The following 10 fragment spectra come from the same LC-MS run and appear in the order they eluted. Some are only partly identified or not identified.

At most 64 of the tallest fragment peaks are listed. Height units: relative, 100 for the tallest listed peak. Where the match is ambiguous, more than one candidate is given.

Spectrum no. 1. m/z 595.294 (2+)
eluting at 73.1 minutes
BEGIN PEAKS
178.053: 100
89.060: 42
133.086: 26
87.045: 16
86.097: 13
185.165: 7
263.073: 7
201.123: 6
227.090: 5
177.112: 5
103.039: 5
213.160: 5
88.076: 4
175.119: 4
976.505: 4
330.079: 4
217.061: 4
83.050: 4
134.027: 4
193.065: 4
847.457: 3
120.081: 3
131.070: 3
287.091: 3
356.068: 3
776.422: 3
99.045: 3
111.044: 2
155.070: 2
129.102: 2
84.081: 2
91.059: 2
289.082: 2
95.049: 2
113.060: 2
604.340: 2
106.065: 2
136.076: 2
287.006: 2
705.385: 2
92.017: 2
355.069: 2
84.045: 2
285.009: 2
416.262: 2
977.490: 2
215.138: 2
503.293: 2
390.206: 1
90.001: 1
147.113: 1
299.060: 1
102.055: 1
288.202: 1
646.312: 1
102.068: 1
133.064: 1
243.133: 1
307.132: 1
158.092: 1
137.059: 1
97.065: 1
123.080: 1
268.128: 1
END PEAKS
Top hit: no reliable match
Precursor neutral mass: 1188.573 Da

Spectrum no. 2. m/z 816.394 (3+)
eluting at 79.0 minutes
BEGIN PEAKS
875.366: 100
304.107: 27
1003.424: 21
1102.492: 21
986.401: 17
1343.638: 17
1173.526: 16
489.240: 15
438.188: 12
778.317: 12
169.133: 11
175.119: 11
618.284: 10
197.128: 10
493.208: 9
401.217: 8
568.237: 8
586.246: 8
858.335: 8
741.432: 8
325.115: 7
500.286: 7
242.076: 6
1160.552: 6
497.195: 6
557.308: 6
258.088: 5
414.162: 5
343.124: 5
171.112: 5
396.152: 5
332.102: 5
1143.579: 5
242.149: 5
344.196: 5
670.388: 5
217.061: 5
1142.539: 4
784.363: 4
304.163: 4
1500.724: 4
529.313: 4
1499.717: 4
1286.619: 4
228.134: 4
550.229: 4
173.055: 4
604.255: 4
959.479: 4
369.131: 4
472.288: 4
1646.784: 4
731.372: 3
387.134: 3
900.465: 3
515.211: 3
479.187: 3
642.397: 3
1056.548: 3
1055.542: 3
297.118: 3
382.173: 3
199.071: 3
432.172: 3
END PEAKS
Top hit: DGSTATAPVFGVGLAVQPC[Carbamidomethyl]EGQER selected as M+1
Estimated confidence: almost certain
Organism: Mycolicibacterium smegmatis | Precursor neutral mass: 2446.160 Da (M+1 peak)
Peak assignments: 169.133 -> internal PV-CO, 171.112 -> internal GL, 173.055 -> b2, 175.119 -> y1, 197.128 -> internal PV, 228.134 -> internal VQ, 242.076 -> b3-H2O, 242.149 -> internal GLA, 258.088 -> internal PC[Carbamidomethyl], 304.163 -> y2, 343.124 -> b4-H2O, 344.196 -> internal PVF, 387.134 -> internal PC[Carbamidomethyl]E, 401.217 -> internal PVFG, 414.162 -> b5-H2O, 432.172 -> b5, 438.188 -> y7++, 489.240 -> y4, 493.208 -> y8-H2O++, 500.286 -> internal PVFGV, 515.211 -> b6-H2O, 557.308 -> internal PVFGVG, 586.246 -> b7-H2O, 604.255 -> b7, 618.284 -> y5, 778.317 -> y6, 858.335 -> y7-NH3, 875.366 -> y7, 986.401 -> y8-NH3, 1003.424 -> y8, 1102.492 -> y9, 1142.539 -> b13-H2O, 1160.552 -> b13, 1173.526 -> y10, 1286.619 -> y11, 1343.638 -> y12, 1499.717 -> y14, 1500.724 -> y14 13C, 1646.784 -> y15

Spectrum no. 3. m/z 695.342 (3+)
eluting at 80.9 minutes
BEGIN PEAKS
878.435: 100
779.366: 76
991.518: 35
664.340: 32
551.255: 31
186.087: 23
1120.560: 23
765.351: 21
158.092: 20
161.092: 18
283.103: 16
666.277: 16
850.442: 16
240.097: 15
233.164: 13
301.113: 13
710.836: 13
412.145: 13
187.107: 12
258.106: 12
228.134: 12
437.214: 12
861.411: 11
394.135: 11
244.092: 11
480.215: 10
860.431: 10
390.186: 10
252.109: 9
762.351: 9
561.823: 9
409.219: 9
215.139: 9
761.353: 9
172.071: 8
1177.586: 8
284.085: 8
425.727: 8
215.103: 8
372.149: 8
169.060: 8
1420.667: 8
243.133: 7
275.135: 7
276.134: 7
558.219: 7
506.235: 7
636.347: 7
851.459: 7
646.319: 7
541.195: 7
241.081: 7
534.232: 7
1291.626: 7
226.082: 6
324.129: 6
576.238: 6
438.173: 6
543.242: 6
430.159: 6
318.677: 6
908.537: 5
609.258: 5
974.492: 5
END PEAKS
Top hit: DGVYLIEDGEVTAAVNN[Deamidated]FR selected as M+1
Estimated confidence: about even
Precursor neutral mass: 2083.004 Da (M+1 peak)
Peak assignments: 158.092 -> y1-NH3, 276.134 -> y4++, 437.214 -> y3, 534.232 -> y4-NH3, 551.255 -> y4, 974.492 -> y9-H2O, 1291.626 -> b12

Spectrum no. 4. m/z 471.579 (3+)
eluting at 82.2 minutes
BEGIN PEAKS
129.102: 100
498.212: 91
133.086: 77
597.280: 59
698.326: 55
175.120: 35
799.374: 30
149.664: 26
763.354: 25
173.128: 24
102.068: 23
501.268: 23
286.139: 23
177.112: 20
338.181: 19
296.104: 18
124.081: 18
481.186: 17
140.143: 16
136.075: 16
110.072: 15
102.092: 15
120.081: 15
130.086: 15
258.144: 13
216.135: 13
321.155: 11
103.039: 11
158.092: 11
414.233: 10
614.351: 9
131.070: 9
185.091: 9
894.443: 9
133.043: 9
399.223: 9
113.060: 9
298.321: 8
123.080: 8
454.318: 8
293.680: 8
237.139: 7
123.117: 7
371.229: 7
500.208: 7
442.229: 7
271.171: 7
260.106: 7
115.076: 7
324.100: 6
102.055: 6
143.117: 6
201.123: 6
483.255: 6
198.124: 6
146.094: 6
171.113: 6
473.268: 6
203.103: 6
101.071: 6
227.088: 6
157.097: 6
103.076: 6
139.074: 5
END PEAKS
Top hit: SKN[Deamidated]GLLTTVC[Carbamidomethyl]YR
Estimated confidence: highly likely
Organism: Mycolicibacterium smegmatis | Precursor neutral mass: 1411.715 Da
Peak assignments: 133.043 -> C(cam) immonium, 136.075 -> Y immonium, 158.092 -> y1-NH3, 175.120 -> y1, 198.124 -> b2-H2O, 216.135 -> b2, 286.139 -> internal N[Deamidated]GL, 321.155 -> y2-NH3, 338.181 -> y2, 399.223 -> internal N[Deamidated]GLL, 414.233 -> internal KN[Deamidated]GL, 473.268 -> a5, 481.186 -> y3-NH3, 483.255 -> b5-H2O, 498.212 -> y3, 501.268 -> b5, 597.280 -> y4, 614.351 -> b6, 698.326 -> y5, 799.374 -> y6, 894.443 -> y7-H2O

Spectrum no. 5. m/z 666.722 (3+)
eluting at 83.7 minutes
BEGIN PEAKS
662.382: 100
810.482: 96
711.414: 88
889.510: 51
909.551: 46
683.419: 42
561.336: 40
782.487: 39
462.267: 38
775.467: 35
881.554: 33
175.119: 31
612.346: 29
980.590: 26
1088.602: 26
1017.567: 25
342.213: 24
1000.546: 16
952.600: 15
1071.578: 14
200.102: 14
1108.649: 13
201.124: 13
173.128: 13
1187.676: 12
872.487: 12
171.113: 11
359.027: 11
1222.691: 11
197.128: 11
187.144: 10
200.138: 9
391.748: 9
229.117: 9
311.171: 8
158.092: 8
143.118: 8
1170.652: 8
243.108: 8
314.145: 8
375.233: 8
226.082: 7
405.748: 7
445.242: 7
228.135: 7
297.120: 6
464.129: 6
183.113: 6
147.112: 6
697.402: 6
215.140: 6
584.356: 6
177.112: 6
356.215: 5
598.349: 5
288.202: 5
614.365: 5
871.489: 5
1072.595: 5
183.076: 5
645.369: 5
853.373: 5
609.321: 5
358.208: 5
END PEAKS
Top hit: LLRDNVVVAQNLTVSSLR selected as M+1
Estimated confidence: almost certain
Organism: Mycolicibacterium smegmatis | Precursor neutral mass: 1997.144 Da (M+1 peak)
Peak assignments: 143.118 -> internal VA-CO, 158.092 -> y1-NH3, 171.113 -> internal VA, 173.128 -> internal TV-CO, 175.119 -> y1, 183.113 -> internal TV-H2O, 187.144 -> internal LT-CO, 197.128 -> internal LT-H2O, 200.102 -> internal AQ, 200.138 -> internal NL-CO, 201.124 -> internal TV, 215.140 -> internal LT, 228.135 -> internal NL, 243.108 -> internal QN, 288.202 -> y2, 314.145 -> internal AQN, 356.215 -> b6++, 358.208 -> y3-NH3, 375.233 -> y3, 405.748 -> b7++, 445.242 -> y4-NH3, 462.267 -> y4, 561.336 -> y5, 584.356 -> a5, 612.346 -> b5, 662.382 -> y6, 683.419 -> a6, 711.414 -> b6, 775.467 -> y7, 782.487 -> a7, 810.482 -> b7, 872.487 -> y8-NH3, 881.554 -> a8, 889.510 -> y8, 909.551 -> b8, 980.590 -> b9, 1000.546 -> y9-NH3, 1017.567 -> y9, 1071.578 -> y10-NH3, 1088.602 -> y10, 1108.649 -> b10, 1170.652 -> y11-NH3, 1187.676 -> y11, 1222.691 -> b11

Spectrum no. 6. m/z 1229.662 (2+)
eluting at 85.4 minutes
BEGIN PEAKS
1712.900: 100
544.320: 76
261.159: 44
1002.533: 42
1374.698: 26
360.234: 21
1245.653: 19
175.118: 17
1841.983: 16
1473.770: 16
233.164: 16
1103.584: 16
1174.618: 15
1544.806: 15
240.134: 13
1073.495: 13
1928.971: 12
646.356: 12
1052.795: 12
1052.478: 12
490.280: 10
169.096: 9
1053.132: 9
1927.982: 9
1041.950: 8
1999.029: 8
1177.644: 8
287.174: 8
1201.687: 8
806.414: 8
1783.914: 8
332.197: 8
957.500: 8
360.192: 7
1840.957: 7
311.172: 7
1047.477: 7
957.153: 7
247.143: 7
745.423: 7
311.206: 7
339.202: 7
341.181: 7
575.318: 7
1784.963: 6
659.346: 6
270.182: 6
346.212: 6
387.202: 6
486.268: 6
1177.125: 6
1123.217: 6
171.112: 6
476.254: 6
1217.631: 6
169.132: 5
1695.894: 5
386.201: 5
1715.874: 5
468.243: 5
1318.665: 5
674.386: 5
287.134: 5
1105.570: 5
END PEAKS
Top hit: LFVVASGAPAAVEAATPVFDAIGQR selected as M+1
Estimated confidence: almost certain
Organism: Mycolicibacterium smegmatis | Precursor neutral mass: 2457.309 Da (M+1 peak)
Peak assignments: 169.096 -> internal AP, 171.112 -> internal VA, 175.118 -> y1, 233.164 -> a2, 240.134 -> internal APA, 247.143 -> internal FV, 261.159 -> b2, 270.182 -> internal VVA, 287.134 -> internal ASGA, 311.172 -> internal APAA, 339.202 -> internal PAAV, 341.181 -> internal AATP, 346.212 -> internal FVV, 468.243 -> internal PAAVE, 544.320 -> y5, 659.346 -> y6, 674.386 -> b7, 745.423 -> b8, 806.414 -> y7, 1002.533 -> y9, 1103.584 -> y10, 1174.618 -> y11, 1245.653 -> y12, 1374.698 -> y13, 1473.770 -> y14, 1544.806 -> y15, 1712.900 -> y17, 1840.957 -> y19, 1927.982 -> y20, 1928.971 -> y20 13C, 1999.029 -> y21

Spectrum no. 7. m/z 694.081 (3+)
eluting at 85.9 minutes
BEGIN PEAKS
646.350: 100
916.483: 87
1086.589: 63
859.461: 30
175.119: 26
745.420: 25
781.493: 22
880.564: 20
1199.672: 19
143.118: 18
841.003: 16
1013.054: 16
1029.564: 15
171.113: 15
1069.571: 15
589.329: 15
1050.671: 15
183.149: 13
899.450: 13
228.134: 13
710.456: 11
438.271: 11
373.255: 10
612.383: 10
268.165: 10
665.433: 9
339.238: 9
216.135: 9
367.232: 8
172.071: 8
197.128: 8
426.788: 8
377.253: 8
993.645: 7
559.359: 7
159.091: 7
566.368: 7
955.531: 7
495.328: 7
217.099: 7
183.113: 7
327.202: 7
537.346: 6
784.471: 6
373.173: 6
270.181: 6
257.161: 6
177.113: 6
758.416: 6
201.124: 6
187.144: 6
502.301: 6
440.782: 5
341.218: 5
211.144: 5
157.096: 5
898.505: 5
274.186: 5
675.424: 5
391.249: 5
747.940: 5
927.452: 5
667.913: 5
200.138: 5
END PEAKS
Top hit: SKKPIGVAVLGLGNVGSEVVR selected as M+1
Estimated confidence: almost certain
Organism: Mycolicibacterium smegmatis | Precursor neutral mass: 2079.221 Da (M+1 peak)
Peak assignments: 143.118 -> internal IG-CO, 157.096 -> internal GV, 171.113 -> internal IG, 172.071 -> internal GN, 175.119 -> y1, 183.149 -> internal PI-CO, 211.144 -> internal PI, 216.135 -> b2, 228.134 -> internal GVA, 257.161 -> y2-NH3, 268.165 -> internal PIG, 270.181 -> internal IGV, 274.186 -> y2, 327.202 -> b3-NH3, 339.238 -> internal KPI, 341.218 -> internal IGVA, 367.232 -> internal PIGV, 373.173 -> internal VGSE, 373.255 -> y3, 391.249 -> b8++, 438.271 -> internal PIGVA, 440.782 -> b9++, 502.301 -> y4, 589.329 -> y5, 646.350 -> y6, 667.913 -> b14++, 710.456 -> b7, 745.420 -> y7, 781.493 -> b8, 859.461 -> y8, 880.564 -> b9, 899.450 -> y9-NH3, 916.483 -> y9, 993.645 -> b10, 1029.564 -> y10, 1050.671 -> b11, 1069.571 -> y11-NH3, 1086.589 -> y11, 1199.672 -> y12

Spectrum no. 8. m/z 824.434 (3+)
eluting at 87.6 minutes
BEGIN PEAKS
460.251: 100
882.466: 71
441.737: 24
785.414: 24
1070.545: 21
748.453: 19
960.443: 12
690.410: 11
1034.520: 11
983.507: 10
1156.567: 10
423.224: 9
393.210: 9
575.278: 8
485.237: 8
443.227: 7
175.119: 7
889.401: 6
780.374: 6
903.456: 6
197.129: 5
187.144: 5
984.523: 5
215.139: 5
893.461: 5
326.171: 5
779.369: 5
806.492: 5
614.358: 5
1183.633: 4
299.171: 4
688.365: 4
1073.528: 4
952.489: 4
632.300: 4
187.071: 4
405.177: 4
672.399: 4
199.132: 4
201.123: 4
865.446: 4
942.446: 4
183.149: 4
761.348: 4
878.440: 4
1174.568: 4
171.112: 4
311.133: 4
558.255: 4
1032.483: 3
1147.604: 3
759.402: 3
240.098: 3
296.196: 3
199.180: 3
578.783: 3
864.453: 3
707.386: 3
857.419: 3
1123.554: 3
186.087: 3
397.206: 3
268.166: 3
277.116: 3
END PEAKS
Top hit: ADLGQFEQALTLLSTPPLDPTSR selected as M+1
Estimated confidence: almost certain
Organism: Mycolicibacterium smegmatis | Precursor neutral mass: 2470.280 Da (M+1 peak)
Peak assignments: 171.112 -> internal LG, 175.119 -> y1, 186.087 -> internal GQ, 187.071 -> b2, 187.144 -> internal LT-CO, 197.129 -> internal LT-H2O, 201.123 -> internal LS, 215.139 -> internal LT, 277.116 -> internal FE, 299.171 -> internal LGQ, 326.171 -> internal PLD, 393.210 -> y7++, 405.177 -> internal QFE, 423.224 -> internal PPLD, 441.737 -> y8++, 443.227 -> y4-NH3, 460.251 -> y4, 485.237 -> b5, 558.255 -> y5-NH3, 575.278 -> y5, 632.300 -> b6, 688.365 -> y6, 761.348 -> b7, 785.414 -> y7, 864.453 -> y8-H2O, 865.446 -> y8-NH3, 882.466 -> y8, 889.401 -> b8, 960.443 -> b9, 983.507 -> y9, 984.523 -> y18-H2O++, 1070.545 -> y10, 1073.528 -> b10, 1156.567 -> b11-H2O, 1174.568 -> b11, 1183.633 -> y11

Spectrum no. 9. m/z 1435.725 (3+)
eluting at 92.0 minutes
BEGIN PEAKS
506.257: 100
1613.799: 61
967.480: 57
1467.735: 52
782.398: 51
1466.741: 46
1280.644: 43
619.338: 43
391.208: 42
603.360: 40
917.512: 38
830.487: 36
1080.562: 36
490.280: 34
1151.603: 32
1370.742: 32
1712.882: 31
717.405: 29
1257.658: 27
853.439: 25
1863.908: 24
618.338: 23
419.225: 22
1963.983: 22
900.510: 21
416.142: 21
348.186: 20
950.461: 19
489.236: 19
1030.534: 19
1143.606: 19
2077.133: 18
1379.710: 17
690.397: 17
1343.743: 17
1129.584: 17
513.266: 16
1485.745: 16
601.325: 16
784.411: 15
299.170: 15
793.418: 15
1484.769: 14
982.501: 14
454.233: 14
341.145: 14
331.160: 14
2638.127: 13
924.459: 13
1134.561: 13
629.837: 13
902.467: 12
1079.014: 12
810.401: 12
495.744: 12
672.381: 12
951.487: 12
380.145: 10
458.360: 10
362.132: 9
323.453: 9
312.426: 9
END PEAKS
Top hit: NLPGVHVISPDQLNTYDVLNADDVVFSVEALNAYISANSK selected as M+3
Estimated confidence: highly likely
Organism: Mycolicibacterium smegmatis | Precursor neutral mass: 4304.153 Da (M+3 peak)
Peak assignments: 299.170 -> internal LNA, 331.160 -> y3-NH3, 341.145 -> internal PDQ, 348.186 -> y3, 362.132 -> internal TYD-H2O, 380.145 -> internal TYD, 391.208 -> internal PGVH, 416.142 -> internal NADD, 419.225 -> y4, 489.236 -> y5-NH3, 506.257 -> y5, 601.325 -> y6-H2O, 603.360 -> internal PGVHVI, 618.338 -> b6, 619.338 -> y6, 717.405 -> b7, 782.398 -> y7, 784.411 -> b15-H2O++, 793.418 -> b15++, 830.487 -> b8, 853.439 -> y8, 917.512 -> b9, 950.461 -> y9-NH3, 967.480 -> y9, 1080.562 -> y10, 1129.584 -> b11, 1134.561 -> y11-NH3, 1151.603 -> y11, 1257.658 -> b12, 1280.644 -> y12, 1370.742 -> b13, 1379.710 -> y13, 1466.741 -> y14, 1467.735 -> b14-NH3, 1484.769 -> b14, 1613.799 -> y15, 1712.882 -> y16, 1863.908 -> b17

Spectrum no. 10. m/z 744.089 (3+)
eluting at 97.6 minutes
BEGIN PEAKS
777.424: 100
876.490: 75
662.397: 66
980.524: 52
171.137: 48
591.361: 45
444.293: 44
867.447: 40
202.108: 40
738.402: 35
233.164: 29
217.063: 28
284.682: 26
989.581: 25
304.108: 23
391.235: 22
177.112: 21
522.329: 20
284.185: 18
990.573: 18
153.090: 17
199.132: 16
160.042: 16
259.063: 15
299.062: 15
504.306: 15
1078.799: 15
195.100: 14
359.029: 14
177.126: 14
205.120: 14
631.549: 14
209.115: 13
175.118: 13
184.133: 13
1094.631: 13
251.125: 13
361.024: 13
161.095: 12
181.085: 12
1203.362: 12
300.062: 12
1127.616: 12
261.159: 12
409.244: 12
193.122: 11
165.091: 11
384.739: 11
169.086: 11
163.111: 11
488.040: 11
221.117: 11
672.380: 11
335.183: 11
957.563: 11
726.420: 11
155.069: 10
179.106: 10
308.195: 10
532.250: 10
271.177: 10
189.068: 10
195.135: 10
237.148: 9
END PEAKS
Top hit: FLPPLTITDELLVDAFGVIR selected as M+1
Estimated confidence: highly likely
Organism: Mycolicibacterium smegmatis | Precursor neutral mass: 2229.245 Da (M+1 peak)
Peak assignments: 175.118 -> y1, 233.164 -> a2, 261.159 -> b2, 271.177 -> y2-NH3, 308.195 -> internal LPP, 409.244 -> internal PPLT, 444.293 -> y4, 522.329 -> internal PPLTI, 591.361 -> y5, 662.397 -> y6, 777.424 -> y7, 876.490 -> y8, 989.581 -> y9, 1127.616 -> b10

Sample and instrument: Species of origin: Mycolicibacterium smegmatis MC2 155. Interactome of the ClpC1 unfoldase in Mycolicibacterium smegmatis was profiled by co-immunoprecipitation of FLAG-tagged ClpC1 constructs and LC-MS/MS. Constructs were wild type, a Walker B trap mutant, the N-terminal domain only and the core without the N-terminal domain, with an empty-vector control, in biological triplicates. Recorded for this sample: strain: MC2155; treatment: anti-FLAG co-immunoprecipitation. Peptides were generated by digestion with trypsin. Mass spectrometer used: Q Exactive.